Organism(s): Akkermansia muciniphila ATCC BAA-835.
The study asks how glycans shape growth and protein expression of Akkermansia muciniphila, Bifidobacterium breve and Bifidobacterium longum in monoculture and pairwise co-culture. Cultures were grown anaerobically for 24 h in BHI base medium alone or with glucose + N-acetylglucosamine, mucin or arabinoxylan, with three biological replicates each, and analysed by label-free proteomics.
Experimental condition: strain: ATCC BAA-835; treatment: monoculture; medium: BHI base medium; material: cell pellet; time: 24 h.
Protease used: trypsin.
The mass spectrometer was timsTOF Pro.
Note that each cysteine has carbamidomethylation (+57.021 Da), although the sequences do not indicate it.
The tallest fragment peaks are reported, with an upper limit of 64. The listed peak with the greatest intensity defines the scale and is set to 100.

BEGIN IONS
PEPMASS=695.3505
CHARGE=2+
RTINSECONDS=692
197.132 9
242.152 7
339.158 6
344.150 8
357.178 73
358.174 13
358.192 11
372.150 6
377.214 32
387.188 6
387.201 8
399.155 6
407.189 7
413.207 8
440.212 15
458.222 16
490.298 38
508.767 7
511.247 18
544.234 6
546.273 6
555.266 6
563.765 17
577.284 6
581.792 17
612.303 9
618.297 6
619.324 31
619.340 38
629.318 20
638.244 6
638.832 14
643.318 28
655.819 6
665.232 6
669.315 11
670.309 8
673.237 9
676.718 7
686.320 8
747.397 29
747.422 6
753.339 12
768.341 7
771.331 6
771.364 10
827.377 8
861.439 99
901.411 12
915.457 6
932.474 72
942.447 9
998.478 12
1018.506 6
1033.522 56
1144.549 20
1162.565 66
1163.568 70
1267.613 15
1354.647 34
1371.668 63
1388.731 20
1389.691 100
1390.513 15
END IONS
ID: NLETANQELTTR
Certainty: 0.99
Monoisotopic mass: 1388.6896 Da
Share of listed intensity explained: 61%
Cleavages seen: 8 of 11
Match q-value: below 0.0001
Source protein: Two component, sigma54 specific, transcriptional regulator, Fis family (Amuc_0312, B2UMU8)
Location: 122-133
Organism: Akkermansia muciniphila
What each peak is: 357.18 (b(3)), 372.15 (int NQE), 377.21 (y(3)), 440.21 (b(4)-H2O), 458.22 (b(4)), 490.30 (y(4)), 511.25 (b(5)-H2O), 581.79 (y(10)²⁺), 619.34 (y(5)), 629.32 (y(11)-H2O²⁺), 747.40 (y(6)), 771.36 (b(7)), 861.44 (y(7)), 915.46 (y(8)-NH3), 932.47 (y(8)), 1033.52 (y(9)), 1144.55 (y(10)-H2O), 1162.57 (y(10)), 1163.57 (y(10) M+1), 1389.69 (precursor)